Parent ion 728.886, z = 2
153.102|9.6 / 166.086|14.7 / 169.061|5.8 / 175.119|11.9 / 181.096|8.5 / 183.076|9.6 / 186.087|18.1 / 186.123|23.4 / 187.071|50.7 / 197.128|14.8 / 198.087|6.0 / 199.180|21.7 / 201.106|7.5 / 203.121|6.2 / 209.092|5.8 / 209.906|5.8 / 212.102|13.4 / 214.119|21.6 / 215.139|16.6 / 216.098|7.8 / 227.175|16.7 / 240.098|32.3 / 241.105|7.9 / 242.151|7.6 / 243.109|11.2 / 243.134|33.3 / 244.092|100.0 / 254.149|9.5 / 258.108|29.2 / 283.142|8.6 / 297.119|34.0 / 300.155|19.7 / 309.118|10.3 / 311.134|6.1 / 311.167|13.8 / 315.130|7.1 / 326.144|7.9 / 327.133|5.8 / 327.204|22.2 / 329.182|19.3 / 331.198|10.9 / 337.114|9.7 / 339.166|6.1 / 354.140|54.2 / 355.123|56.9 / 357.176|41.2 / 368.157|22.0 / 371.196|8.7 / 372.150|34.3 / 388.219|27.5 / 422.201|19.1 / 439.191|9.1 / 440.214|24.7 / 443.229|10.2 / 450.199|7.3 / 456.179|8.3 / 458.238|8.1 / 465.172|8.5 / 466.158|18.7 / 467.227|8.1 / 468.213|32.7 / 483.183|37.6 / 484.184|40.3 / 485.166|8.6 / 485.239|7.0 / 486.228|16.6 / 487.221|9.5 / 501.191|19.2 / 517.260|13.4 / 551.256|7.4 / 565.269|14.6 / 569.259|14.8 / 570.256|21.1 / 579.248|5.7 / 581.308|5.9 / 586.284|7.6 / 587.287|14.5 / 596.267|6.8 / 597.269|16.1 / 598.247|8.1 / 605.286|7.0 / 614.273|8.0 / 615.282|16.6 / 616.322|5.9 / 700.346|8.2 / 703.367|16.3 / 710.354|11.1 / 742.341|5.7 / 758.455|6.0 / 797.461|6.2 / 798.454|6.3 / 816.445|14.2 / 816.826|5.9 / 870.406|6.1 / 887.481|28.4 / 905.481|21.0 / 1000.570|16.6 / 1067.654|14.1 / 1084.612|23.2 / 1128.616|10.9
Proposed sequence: EAGAGALAISVEGPSK
Confidence: 99%
Chemical formula: C62H105N17O23
Theoretical neutral mass: 1455.7569 Da
Backbone bonds with an ion: 9 of 15
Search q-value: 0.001
Peak labels:
183.076 b2-H2O
240.098 b3-H2O
258.108 b3
311.134 b4-H2O
331.198 y3
368.157 b5-H2O
371.196 y4-NH3
388.219 y4
439.191 b6-H2O
517.260 y5
703.367 y7
816.445 y8
887.481 y9
1000.570 y10
1128.616 y12

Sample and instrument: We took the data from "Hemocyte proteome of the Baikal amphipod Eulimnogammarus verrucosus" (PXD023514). The sample: organism: Eulimnogammarus verrucosus; material: hemocytes. Protein cleavage by trypsin. Which instrument? Q Exactive.